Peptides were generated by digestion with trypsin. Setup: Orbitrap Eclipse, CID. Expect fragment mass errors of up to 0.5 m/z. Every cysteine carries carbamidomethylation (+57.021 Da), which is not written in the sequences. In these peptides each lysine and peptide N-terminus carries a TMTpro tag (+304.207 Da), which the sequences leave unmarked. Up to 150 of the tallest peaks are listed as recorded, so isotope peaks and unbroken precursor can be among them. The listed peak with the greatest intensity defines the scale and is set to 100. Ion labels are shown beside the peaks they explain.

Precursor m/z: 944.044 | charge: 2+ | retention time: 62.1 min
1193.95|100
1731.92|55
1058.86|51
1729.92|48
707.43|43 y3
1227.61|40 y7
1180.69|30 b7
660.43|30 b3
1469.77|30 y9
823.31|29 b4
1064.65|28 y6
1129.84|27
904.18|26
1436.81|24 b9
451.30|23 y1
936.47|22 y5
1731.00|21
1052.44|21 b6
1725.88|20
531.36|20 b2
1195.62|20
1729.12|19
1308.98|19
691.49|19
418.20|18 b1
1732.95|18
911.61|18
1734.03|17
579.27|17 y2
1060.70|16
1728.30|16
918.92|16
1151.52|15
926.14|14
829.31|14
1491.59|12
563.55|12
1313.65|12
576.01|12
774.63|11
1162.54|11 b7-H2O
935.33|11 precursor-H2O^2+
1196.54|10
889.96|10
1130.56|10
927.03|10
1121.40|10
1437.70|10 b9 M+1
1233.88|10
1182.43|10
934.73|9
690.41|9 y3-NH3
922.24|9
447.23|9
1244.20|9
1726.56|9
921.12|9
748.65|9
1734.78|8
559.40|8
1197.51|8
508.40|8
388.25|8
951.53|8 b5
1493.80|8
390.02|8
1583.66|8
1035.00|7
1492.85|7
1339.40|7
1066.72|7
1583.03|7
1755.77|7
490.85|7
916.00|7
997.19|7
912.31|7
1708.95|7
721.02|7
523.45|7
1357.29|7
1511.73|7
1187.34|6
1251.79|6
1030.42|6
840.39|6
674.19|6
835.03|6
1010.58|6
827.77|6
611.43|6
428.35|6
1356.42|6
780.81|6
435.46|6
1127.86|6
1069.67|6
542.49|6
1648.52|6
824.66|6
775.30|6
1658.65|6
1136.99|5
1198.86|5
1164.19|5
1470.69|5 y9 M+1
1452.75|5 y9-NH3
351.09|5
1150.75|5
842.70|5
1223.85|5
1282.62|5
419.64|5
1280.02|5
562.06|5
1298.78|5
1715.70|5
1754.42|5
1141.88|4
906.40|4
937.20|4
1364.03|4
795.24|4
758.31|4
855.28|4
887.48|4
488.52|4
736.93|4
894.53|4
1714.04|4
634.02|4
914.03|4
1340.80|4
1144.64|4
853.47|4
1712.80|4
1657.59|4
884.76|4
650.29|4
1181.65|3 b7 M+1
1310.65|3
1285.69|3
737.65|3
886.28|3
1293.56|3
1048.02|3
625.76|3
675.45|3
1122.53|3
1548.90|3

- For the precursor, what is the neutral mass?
  Subtract 1.00728 from the m/z and multiply the result by 2: 1886.073 Da.

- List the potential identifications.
  - ILEYQTQQQK, almost certain, 99%